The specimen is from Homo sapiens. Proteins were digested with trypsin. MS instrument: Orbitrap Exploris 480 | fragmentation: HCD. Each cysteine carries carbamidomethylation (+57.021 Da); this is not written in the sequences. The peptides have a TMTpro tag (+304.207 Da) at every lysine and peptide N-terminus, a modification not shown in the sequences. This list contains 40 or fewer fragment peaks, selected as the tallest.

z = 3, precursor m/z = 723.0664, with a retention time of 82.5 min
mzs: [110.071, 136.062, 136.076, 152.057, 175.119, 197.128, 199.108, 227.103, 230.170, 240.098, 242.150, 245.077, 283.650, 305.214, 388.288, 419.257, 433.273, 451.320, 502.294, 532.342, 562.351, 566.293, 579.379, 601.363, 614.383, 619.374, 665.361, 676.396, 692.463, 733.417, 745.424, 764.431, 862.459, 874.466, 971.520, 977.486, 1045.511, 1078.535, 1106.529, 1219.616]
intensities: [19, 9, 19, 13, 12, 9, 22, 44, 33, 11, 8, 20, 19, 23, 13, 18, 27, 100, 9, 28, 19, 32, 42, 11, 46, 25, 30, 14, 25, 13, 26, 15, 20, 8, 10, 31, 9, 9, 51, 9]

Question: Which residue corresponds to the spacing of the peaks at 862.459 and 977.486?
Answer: The gap equals 115.027 and corresponds to aspartate (D), which has a residue mass of 115.027.

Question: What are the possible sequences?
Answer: QVSGGEDEIQQLQK
Est. probability: 0.99

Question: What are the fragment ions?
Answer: 242.150 = int. IQ; 245.077 = int. ED; 305.214 = cleaved tag; 433.273 = b1; 451.320 = y1; 532.342 = b2; 562.351 = y2-NH3; 579.379 = y2; 601.363 = b3-H2O; 619.374 = b3; 676.396 = b4; 692.463 = y3; 733.417 = b5; 862.459 = b6; 977.486 = b7; 1078.535 = a8; 1106.529 = b8; 1219.616 = b9

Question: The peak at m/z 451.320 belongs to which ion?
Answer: At m/z 451.320: y1, corresponding to the last residue (K), charge 1+.

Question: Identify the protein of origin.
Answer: Nipped-B-like protein (NIPBL, Q6KC79), residues 1640 to 1653.

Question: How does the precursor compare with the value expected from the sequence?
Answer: By calculation the m/z is 723.0665, which means an error of -0.2 ppm.